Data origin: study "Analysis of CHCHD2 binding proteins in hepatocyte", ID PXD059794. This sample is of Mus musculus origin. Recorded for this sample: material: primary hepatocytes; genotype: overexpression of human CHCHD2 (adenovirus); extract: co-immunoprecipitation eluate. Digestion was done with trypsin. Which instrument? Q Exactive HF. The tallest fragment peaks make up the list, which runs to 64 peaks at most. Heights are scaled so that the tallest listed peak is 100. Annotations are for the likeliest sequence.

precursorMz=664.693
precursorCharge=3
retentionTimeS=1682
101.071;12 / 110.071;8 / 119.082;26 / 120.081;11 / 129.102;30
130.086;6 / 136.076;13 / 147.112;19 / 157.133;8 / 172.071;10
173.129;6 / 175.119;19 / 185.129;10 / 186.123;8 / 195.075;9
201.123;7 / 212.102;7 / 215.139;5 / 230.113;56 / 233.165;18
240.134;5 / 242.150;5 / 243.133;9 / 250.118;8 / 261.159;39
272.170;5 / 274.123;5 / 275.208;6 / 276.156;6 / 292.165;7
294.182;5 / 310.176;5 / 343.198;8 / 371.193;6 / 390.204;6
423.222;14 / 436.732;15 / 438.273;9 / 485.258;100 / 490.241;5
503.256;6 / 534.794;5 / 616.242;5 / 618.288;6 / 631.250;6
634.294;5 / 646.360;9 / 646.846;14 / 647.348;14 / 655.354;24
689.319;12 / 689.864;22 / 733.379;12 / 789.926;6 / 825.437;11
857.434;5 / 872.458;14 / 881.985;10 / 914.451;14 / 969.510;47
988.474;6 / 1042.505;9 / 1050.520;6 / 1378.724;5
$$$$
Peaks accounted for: 147.112 is y1 +K, 275.208 is y2 +K, 438.273 is y3 +Y, 1378.724 is y11, 689.864 is y11(2+), 733.379 is y12(2+) +S, 789.926 is y13(2+) +L, 881.985 is y15(2+) +IA, 230.113 is b2 +TQ, 343.198 is b3 +I, 825.437 is b8, 129.102 is y1-H2O, 130.086 is y1-NH3, 212.102 is b2-H2O, 101.071 is imm Q, 110.071 is imm H, 136.076 is imm Y
Sequences that fit:
1) TQIALSPNNHEVHIYKK (firm)
Mods: none; Calculated mass: 1991.0589 Da; Residues the ladder does not order: T1-Q2, P7-N8, N9-I14
Likely also present: NVQDAIADAEQR (2+, m/z 665.32): 175.119 is y1, 503.256 is y4, 618.288 is y5, 689.319 is y6, 988.474 is y9